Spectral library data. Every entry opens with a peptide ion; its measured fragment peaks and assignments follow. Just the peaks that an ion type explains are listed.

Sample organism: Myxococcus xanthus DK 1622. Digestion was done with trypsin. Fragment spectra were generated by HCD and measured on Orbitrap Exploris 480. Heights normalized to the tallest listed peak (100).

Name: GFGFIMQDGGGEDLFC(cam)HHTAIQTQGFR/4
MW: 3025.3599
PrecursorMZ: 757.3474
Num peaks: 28
260.107 32 int(MQ)
262.119 60 b3
318.181 31 int(GFI)
381.192 59 a4
409.186 31 b4
608.312 18 y5
728.348 16 y12^2
736.376 28 y6
749.339 19 y20^3
792.034 24 y21^3
801.883 30 y13^2
835.713 40 y22^3
836.041 72 y22^3 M+1
858.429 21 y14^2
858.924 27 y14^2 M+1
915.935 25 y15^2
920.486 17 y8
980.470 16 y16^2
1008.975 17 y17^2
1009.465 16 parent^3
1021.540 24 y9
1037.489 24 y18^2
1066.000 61 y19^2
1067.480 17 b11
1123.510 100 y20^2
1179.026 39 y21-NH3^2
1187.536 30 y21^2
1253.053 17 y22^2
Match confidence: 0.99